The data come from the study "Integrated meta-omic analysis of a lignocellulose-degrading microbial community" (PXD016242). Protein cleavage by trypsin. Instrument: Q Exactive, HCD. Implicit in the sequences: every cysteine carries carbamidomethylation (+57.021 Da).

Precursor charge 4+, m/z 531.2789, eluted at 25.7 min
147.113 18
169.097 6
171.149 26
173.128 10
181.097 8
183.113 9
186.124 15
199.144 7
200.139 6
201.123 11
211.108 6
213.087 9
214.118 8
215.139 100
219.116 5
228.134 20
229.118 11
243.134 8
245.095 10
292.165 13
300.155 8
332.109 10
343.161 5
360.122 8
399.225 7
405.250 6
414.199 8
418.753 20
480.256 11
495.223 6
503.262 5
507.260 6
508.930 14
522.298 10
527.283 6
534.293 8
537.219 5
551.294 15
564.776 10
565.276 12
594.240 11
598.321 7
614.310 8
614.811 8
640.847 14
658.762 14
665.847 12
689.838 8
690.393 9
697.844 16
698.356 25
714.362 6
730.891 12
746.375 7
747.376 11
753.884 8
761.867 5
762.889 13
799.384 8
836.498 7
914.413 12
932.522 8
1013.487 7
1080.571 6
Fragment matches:
| m/z | ion |
|---|---|
| 418.75 | y6^2 |
| 228.13 | b2 |
| 147.11 | y1 |
| 640.85 | y10^2 |
| 508.93 | y12^3 |
| 762.89 | y12^2 |
| 730.89 | y12-CH4SO^2 |
| 300.16 | internal VEA |
| 753.88 | y12-H2O^2 |
| 414.20 | internal NVEA |
| 598.32 | b6 |
| 836.50 | y6 |
| 211.11 | b2-NH3 |
| 1080.57 | y8 |
| 200.14 | a2 |
| 527.28 | b5 |
| 714.36 | y11^2 |
| 343.16 | internal NVE |
Leading candidate: INVEAAPM[Oxidation]TVEDYRELKK
Estimated confidence: probable
Modified residues: oxidation on M8
Formula: C92H152N24O31S
Monoisotopic mass: 2121.0776 Da
Matched intensity: 25%
Protein match: Biotin and thiamin synthesis associated (Cthe_0654, A3DD60)
Order not fixed by the main ion series: I1-N2, V3-A5, T9-V10, E11-D12, Y13-K17